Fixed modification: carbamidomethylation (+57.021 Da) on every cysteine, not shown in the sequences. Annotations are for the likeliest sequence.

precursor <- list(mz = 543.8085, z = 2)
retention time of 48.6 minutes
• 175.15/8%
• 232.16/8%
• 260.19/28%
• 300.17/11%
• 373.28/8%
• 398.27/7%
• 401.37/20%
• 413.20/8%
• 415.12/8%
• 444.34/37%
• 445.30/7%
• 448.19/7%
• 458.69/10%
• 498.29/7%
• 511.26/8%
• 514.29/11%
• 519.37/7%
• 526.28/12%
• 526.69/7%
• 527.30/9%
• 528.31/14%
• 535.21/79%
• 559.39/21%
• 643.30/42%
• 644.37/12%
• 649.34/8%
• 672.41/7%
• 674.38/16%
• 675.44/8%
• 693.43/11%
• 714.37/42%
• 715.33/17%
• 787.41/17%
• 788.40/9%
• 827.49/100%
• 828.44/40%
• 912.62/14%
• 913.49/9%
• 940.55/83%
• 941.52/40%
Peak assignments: 260.19 = y2; 373.28 = y3; 444.34 = y4; 672.41 = y6; 401.37 = y7 2+; 415.12 = b3; 514.29 = b4; 643.30 = b5; 714.37 = b6; 827.49 = b7; 940.55 = b8; 398.27 = b3-NH3; 912.62 = y8-H2O or a8; 535.21 = prec-H2O 2+; 445.30 = y4 isotope; 644.37 = b5 isotope; 715.33 = b6 isotope; 828.44 = b7 isotope; 941.52 = b8 isotope
Proposed sequence: REEVEALLK
Reliability: 0.99
Mods: none | Elemental formula: C47H83N13O16 | Calculated monoisotopic mass: 1085.6081 Da | Precursor error: -5.2 ppm | Intensity explained: 74% | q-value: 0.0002 | Protein's organism: Prymnesium parvum | Order not fixed by the main ion series: R1-E2

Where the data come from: Species sampled: Prymnesium parvum. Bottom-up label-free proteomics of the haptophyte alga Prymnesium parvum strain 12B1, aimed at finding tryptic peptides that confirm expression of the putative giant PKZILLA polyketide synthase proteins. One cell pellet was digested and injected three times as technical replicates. Conditions of this sample: strain: 12B1; material: lyophilized cell pellet; extract: tryptic peptides (urea/SDS lysate). Digestion protease: trypsin. Spectra from Orbitrap Fusion, fragmentation method CID. Fragment tolerance: 0.5 m/z.